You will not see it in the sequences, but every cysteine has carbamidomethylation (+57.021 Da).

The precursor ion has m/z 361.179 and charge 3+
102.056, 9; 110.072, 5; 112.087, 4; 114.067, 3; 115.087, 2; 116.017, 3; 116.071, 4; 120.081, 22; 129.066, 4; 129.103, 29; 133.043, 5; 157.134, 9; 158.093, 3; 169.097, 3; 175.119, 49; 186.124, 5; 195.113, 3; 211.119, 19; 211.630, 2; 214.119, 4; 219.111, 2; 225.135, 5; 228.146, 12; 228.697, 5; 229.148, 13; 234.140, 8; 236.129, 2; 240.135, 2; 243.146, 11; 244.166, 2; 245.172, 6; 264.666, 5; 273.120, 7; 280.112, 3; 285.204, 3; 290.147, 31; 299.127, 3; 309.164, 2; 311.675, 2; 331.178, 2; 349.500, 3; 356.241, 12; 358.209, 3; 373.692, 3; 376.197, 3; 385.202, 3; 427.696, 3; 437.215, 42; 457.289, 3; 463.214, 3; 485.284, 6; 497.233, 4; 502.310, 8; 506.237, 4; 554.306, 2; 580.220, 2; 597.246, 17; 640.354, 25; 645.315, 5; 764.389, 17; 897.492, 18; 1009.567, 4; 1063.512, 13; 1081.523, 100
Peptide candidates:
- ARKECFDR [99%]
Mods: only the fixed ones | Bond coverage: 6 of 7 | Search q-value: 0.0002 | Source protein: Major vault protein (Mvp, Q9EQK5) | Species: Mus musculus | Neutral mass: 1080.515 Da | Stretches of unproven order: A1-R2
Ion assignments: [(175.12, "y1"), (290.15, "y2"), (437.22, "y3"), (219.11, "y3²⁺"), (597.25, "y4"), (299.13, "y4²⁺"), (427.70, "y6²⁺"), (228.15, "b2"), (356.24, "b3"), (485.28, "b4"), (243.15, "b4²⁺"), (645.32, "b5"), (158.09, "y1-NH3"), (273.12, "y2-NH3"), (580.22, "y4-NH3"), (497.23, "y7-NH3²⁺"), (211.12, "b2-NH3"), (234.14, "b4-H2O²⁺"), (457.29, "a4"), (1081.52, "p"), (285.20, "int. RK"), (102.06, "immonium E"), (112.09, "immonium R-NH3"), (120.08, "immonium F"), (133.04, "immonium C(cam)")]

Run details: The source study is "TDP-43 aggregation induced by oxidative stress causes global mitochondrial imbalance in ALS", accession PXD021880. Sampled organism(s): Mus musculus. The proteins underwent trypsin digestion. Recorded on Q Exactive HF. Peaks come from MaxQuant's processed lists, in which most multiply charged fragments are given as 1+.